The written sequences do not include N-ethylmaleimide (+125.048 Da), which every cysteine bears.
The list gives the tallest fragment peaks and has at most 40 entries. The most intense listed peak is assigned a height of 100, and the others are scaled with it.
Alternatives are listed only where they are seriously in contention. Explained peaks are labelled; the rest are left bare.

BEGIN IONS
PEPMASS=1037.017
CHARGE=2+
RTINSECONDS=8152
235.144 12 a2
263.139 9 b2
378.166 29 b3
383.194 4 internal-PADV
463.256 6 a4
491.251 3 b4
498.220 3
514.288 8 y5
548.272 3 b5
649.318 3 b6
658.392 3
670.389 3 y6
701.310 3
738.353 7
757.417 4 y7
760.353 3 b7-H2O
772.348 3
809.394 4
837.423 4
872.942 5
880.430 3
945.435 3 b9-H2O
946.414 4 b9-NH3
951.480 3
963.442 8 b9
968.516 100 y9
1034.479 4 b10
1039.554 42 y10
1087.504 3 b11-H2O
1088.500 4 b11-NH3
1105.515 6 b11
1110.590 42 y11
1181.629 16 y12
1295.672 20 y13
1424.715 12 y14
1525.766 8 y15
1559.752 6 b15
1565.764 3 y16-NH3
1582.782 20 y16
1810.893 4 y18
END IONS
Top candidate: YVDLGTENAAAPNSRPADVI, probability 99%
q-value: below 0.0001
Taxon: Drosophila melanogaster
Measured neutral mass: 2072.019 Da
Residues the ladder does not order: Y1-V2, P12-N13, P16-I20

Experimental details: The sample material stems from Drosophila melanogaster. Recorded for this sample: strain: S2R+; material: cells; genotype: control knockdown (lacZ dsRNA). Proteins were proteolysed with trypsin. Spectra were acquired by HCD fragmentation; the instrument was Q Exactive Plus.